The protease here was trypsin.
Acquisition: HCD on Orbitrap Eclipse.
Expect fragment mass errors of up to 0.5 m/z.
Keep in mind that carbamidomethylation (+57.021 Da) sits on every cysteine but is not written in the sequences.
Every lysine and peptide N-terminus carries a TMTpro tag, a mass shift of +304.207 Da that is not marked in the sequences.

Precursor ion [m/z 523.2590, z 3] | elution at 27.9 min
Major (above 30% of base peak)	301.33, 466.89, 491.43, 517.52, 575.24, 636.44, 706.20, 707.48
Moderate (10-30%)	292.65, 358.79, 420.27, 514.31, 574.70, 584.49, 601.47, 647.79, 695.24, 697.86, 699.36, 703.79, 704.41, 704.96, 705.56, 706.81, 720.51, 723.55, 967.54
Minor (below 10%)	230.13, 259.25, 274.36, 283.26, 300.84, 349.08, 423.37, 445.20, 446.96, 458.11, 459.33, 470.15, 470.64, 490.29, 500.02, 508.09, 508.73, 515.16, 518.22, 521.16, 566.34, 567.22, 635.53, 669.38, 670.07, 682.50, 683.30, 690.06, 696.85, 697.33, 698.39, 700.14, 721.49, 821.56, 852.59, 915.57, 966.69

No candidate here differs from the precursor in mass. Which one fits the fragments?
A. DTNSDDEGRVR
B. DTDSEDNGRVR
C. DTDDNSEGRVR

Choice B, DTDSEDNGRVR.

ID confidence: almost certain, 99%
What each peak is:
274.36: y2
301.33: y5++
358.79: y6++
420.27: b1
423.37: y7++
466.89: y8++
517.52: p-H2O+++
575.24: y10++
601.47: y5
636.44: b3
647.79: b9++
723.55: b4
852.59: b5
915.57: y8-NH3
967.54: b6